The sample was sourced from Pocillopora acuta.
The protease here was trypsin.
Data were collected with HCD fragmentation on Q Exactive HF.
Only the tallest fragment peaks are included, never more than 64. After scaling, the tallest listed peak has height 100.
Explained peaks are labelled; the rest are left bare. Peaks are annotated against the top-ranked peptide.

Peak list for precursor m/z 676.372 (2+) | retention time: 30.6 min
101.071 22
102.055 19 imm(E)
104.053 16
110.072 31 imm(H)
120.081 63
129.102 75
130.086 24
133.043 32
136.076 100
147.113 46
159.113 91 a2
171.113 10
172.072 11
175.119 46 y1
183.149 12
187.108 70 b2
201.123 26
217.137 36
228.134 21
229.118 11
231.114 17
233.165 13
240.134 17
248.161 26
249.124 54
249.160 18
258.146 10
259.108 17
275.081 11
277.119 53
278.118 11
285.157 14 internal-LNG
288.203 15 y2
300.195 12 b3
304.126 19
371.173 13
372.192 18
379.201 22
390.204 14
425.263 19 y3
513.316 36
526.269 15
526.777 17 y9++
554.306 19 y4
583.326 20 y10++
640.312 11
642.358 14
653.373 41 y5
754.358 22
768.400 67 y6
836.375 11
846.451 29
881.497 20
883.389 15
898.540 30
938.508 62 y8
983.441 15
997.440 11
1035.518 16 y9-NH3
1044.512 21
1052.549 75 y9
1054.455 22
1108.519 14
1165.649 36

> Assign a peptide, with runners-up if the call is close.
1. SVLNGLDVEHIR, 99%

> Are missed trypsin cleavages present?
No, none.